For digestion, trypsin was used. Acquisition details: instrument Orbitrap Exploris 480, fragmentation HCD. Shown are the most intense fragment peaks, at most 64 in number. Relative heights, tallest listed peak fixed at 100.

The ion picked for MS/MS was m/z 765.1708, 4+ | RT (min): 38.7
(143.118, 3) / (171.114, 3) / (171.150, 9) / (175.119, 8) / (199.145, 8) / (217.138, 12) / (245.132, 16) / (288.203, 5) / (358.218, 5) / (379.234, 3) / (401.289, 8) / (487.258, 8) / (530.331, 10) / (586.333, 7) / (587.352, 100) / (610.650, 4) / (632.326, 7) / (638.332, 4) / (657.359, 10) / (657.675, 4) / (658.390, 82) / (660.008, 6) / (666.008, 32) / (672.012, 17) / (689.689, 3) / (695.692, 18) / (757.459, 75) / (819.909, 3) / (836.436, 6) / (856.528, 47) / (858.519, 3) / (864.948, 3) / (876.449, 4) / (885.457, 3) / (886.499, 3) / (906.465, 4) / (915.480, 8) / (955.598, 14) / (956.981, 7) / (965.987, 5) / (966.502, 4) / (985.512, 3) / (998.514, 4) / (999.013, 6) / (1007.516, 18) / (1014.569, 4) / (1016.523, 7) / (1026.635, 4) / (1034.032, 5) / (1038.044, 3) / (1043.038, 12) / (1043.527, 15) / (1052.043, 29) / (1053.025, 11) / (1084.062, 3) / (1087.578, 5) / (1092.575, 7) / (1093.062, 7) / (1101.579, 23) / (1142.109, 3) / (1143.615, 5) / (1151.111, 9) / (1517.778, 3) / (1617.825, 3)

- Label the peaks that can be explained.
  143.118 → int VA-CO
171.114 → int VA
171.150 → int VV-CO
175.119 → y1
199.145 → int VV
217.138 → a2
245.132 → b2
288.203 → y2
358.218 → b3
379.234 → y7 2+
401.289 → y3
487.258 → b4
530.331 → y4
586.333 → b5
587.352 → y5
610.650 → b17 3+
657.359 → b6
658.390 → y6
757.459 → y7
836.436 → b15 2+
856.528 → y8
858.519 → a8
864.948 → b16 2+
886.499 → b8
906.465 → b17-H2O 2+
915.480 → b17 2+
955.598 → y9
956.981 → b18-H2O 2+
965.987 → b18 2+
1007.516 → b19-H2O 2+
1014.569 → b9
1016.523 → b19 2+
1026.635 → y10
1043.038 → b20-H2O 2+
1043.527 → b20-NH3 2+
1052.043 → b20 2+
1092.575 → b21-H2O 2+
1093.062 → b21-NH3 2+
1101.579 → b21 2+
1142.109 → b22-H2O 2+
1143.615 → b10
1151.111 → b22 2+

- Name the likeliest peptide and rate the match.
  {"MLIEVAKTQEKEVGDGTTTAVVVAGELLR": "high"}

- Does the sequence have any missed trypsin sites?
  The number of missed sites is 2: after K7 and K11.

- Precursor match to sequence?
  The m/z calculates to 765.1680, so the error is +3.7 ppm.